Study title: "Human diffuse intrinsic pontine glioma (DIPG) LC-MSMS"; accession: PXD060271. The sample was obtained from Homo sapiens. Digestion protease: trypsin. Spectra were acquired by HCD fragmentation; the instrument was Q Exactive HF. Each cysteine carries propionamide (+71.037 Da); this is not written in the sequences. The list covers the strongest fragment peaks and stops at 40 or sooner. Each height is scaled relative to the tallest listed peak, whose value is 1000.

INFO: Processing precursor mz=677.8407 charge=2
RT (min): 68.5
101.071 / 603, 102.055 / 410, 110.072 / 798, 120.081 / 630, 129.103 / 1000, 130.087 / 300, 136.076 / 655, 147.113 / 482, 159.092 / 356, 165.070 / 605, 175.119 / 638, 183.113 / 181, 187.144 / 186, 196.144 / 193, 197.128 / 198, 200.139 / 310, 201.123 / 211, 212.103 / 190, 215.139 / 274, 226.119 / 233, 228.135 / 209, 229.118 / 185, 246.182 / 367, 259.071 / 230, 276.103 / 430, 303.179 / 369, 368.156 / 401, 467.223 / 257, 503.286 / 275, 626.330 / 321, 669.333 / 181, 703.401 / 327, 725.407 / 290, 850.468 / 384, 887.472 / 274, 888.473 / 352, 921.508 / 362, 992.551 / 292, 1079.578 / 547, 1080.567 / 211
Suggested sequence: M(+15.99)QSAAFSIAADVK (99%)
Mods: oxidation on M1
Molecular formula: C58H95N15O20S
Mass error: +5.2 ppm
Explained intensity: 45%
Backbone bonds with an ion: 8 of 12
Organism: Homo sapiens
Precursor neutral mass: 1353.667 Da
Assigned peaks:
101.071 / 603 (imm Q), 102.055 / 410 (?), 110.072 / 798 (?), 120.081 / 630 (imm F), 129.103 / 1000 (y1-H2O), 130.087 / 300 (y1-NH3), 136.076 / 655 (?), 147.113 / 482 (y1), 159.092 / 356 (?), 165.070 / 605 (?), 175.119 / 638 (?), 183.113 / 181 (?), 187.144 / 186 (?), 196.144 / 193 (?), 197.128 / 198 (?), 200.139 / 310 (?), 201.123 / 211 (?), 212.103 / 190 (b2-CH4SO), 215.139 / 274 (?), 226.119 / 233 (?), 228.135 / 209 (?), 229.118 / 185 (?), 246.182 / 367 (y2), 259.071 / 230 (b2-NH3), 276.103 / 430 (b2), 303.179 / 369 (?), 368.156 / 401 (?), 467.223 / 257 (?), 503.286 / 275 (y5), 626.330 / 321 (?), 669.333 / 181 (prec-NH3++), 703.401 / 327 (y7), 725.407 / 290 (?), 850.468 / 384 (y8), 887.472 / 274 (?), 888.473 / 352 (?), 921.508 / 362 (y9), 992.551 / 292 (y10), 1079.578 / 547 (y11), 1080.567 / 211 (?)